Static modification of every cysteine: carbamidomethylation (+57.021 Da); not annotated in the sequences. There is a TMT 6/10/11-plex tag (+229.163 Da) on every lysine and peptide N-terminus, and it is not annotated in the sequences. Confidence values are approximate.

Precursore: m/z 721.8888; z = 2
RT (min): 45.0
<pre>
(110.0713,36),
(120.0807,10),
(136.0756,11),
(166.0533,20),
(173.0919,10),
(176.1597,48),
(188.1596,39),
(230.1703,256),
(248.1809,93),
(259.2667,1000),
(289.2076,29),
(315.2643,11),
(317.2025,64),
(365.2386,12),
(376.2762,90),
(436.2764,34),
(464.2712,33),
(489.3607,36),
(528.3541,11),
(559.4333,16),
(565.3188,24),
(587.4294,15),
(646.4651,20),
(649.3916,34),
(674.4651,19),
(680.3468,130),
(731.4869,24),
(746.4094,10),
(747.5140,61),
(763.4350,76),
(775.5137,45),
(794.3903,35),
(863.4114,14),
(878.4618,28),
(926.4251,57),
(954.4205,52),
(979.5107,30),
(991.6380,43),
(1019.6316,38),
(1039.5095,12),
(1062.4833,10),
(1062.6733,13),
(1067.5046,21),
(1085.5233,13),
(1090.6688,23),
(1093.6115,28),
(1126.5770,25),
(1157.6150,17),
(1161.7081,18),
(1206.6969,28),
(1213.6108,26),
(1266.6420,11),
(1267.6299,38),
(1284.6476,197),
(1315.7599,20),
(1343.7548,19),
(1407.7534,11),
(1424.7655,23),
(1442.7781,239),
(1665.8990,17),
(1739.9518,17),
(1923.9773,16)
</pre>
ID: SFTDNCLK - very strong, 99%
Modifications: only the fixed ones | Molecular formula: C57[13C]8H105N13[15N]2O19S | Monoisotopic mass: 1441.7641 Da | Precursor mass error: -0.7 ppm | Backbone bonds with an ion: 7 of 7 | Source protein: Aspartate ammonia-lyase (ansB, P26899) | Protein's organism: Bacillus subtilis
Annotated peaks:
230.1703 → whole tag
1442.7781 → prec
680.3468 → b4
376.2762 → y1
763.4350 → y4
317.2025 → b1
926.4251 → a6
954.4205 → b6
489.3607 → y2
794.3903 → b5
649.3916 → y3
436.2764 → a2
464.2712 → b2
979.5107 → y6
289.2076 → a1
878.4618 → y5
1126.5770 → y7
565.3188 → b3
1067.5046 → b7
1039.5095 → a7
746.4094 → y4-NH3
120.0807 → immonium F

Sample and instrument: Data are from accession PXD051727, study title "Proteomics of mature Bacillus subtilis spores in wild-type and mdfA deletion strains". The origin of the sample is Bacillus subtilis PY79. The sample: strain: PY79; material: mature spores; extract: high pH reversed-phase peptide fraction; fraction: 5. Digestion enzyme: trypsin. The experiment used Orbitrap Fusion as its mass spectrometer.